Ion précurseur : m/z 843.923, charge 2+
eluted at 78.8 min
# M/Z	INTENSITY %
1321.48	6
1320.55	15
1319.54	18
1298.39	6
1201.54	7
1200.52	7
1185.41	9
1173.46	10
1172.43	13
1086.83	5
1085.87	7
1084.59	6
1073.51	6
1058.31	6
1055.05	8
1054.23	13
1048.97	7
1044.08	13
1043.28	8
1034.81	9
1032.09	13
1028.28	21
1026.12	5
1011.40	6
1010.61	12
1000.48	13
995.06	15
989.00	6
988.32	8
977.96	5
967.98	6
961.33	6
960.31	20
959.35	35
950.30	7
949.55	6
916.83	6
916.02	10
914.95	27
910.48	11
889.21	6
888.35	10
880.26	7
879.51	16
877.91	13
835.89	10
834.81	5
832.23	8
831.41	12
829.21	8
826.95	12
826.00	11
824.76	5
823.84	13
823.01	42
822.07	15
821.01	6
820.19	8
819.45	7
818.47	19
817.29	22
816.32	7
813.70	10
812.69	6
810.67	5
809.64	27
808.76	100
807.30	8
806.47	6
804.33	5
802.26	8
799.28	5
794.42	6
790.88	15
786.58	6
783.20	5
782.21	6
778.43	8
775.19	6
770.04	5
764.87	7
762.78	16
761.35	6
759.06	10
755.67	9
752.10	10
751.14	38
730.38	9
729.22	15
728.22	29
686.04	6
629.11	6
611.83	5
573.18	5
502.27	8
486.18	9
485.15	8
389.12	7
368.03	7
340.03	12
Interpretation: [Carbamidomethyl]-YFFNVADEAALLEK
Confidence: likely
Assignments: 389.12 y3+, 502.27 y4+, 573.18 y5+, 888.35 y8+, 959.35 y9+, 1172.43 y11+, 1319.54 y12+, 368.03 b2+, 629.11 b4+, 728.22 b5+, 799.28 b6+, 1043.28 b8+, 1185.41 b10+, 1298.39 b11+, 485.15 y4-NH3+, 782.21 b6-NH3+, 340.03 a2+, 729.22 b5+ iso1, 889.21 y8+ iso1, 960.31 y9+ iso1, 1173.46 y11+ iso1, 1320.55 y12+ iso1

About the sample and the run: Enzyme used for proteolysis: trypsin. Fragmentation by CID. Low-resolution MS/MS; allow 0.5 m/z on fragment masses.